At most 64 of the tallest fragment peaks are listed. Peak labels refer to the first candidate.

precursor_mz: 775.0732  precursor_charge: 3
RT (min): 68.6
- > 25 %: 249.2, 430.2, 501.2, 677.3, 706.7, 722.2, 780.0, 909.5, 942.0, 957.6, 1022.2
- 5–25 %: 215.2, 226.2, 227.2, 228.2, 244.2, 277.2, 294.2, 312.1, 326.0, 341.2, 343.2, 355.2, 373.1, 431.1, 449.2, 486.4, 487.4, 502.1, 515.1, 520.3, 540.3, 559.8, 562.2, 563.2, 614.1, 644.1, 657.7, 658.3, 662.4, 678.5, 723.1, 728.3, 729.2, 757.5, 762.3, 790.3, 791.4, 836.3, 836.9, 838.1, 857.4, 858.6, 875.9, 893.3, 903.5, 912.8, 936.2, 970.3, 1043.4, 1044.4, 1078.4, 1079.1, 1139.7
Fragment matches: y3 = 343.2, y4 = 430.2, y5 = 501.2, y7 = 728.3, y8 = 857.4, b2 = 249.2, b4 = 449.2, b5 = 562.2, b7 = 790.3, b8 = 903.5, b6 or b12++ = 677.3
Candidate: (-17.03)-QHSLLDIISAYEIENLASPAR
Certainty: confident
Not ruled out: nothing close
Elemental formula: C103H163N27O34
Mass error: +5.2 ppm
Bond coverage: 10 of 20
From protein: Sporulation kinase E (kinE, O31661)
Position in protein: 435-455
Taxon: Bacillus subtilis
Measured neutral mass: 2322.198 Da

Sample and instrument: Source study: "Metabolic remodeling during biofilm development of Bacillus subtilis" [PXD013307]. The specimen is from Bacillus subtilis subsp. subtilis NCIB 3610 = ATCC 6051 = DSM 10. The sample: strain: NCIB 3610; material: pellicle biofilm cells; time: 28 h. The peptides result from digestion with trypsin. Ion dissociation was performed by HCD. Low-resolution MS/MS; allow 0.5 m/z on fragment masses.